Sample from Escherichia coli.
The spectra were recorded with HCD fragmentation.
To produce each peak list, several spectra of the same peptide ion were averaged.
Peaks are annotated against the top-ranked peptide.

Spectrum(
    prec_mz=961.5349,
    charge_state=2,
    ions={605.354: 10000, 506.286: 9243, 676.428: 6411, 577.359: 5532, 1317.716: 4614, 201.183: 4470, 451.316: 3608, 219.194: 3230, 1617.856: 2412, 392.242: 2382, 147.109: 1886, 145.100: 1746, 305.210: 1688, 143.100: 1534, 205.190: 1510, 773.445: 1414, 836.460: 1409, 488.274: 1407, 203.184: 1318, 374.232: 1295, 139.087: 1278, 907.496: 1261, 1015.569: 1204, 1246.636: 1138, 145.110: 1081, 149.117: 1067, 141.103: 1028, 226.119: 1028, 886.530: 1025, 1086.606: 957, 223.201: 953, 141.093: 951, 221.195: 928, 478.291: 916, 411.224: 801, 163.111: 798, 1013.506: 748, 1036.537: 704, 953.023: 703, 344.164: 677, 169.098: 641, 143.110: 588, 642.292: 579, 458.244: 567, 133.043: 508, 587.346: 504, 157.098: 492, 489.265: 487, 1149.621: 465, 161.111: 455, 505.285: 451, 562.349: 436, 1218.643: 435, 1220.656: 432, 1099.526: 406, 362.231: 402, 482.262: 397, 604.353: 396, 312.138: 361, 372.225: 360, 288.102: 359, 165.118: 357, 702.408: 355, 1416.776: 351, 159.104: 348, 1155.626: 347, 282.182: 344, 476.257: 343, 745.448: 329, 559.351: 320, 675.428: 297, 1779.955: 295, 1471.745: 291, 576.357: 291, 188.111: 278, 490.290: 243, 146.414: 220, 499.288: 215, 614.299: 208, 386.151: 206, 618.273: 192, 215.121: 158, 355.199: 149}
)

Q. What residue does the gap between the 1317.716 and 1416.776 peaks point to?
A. Delta = 99.060; match: valine (V) (residue mass 99.068).

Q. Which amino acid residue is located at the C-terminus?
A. K, that is, lysine.

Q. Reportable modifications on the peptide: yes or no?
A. Yes, it is modified: an iTRAQ 8-plex tag on the N-terminus, carbamidomethylation on C9 and an iTRAQ 8-plex tag on K12.

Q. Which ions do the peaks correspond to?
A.
ion	m/z
y1 +K(+304.21)	451.316
y3 +PQ	676.428
y4 +C(+57.02)	836.460
y5 +A	907.496
y6 +E	1036.537
y7 +L	1149.621
y8 +A	1220.656
y9 +P	1317.716
y10 +V	1416.776
b1 +(+304.21)-S	392.242
b2 +N	506.286
b3 +V	605.354
b4 +P	702.408
b5 +A	773.445
b6 +L	886.530
b7 +E	1015.569
b8 +A	1086.606
b9 +C(+57.02)	1246.636
b11 +PQ	1471.745
y2-NH3	562.349
b2-H2O	488.274
b2-NH3	489.265
b3-H2O	587.346
a2	478.291
a3	577.359
a5	745.448
a9	1218.643
precursor-NH3^2	953.023
int PA-CO	141.103
int PA	169.098
int PQ	226.119
int PAL	282.182
int C(+57.02)PQ	386.151
int PALE	411.224
int PALEA	482.262
int PALEAC(+57.02)	642.292
immonium C(cam)	133.043
intact tag	305.210

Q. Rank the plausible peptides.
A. (+304.21)-SNVPALEAC(+57.02)PQK(+304.21) [99%]

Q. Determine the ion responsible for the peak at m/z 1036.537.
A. The peak at m/z 1036.537 is y6: the last 6 residues (EACPQK), charge 1+.

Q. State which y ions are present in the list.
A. y1, y3, y4, y5, y6, y7, y8, y9 and y10.

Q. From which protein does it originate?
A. Small ribosomal subunit protein uS12 (rpsL, P0A7S3), residues 19 to 30.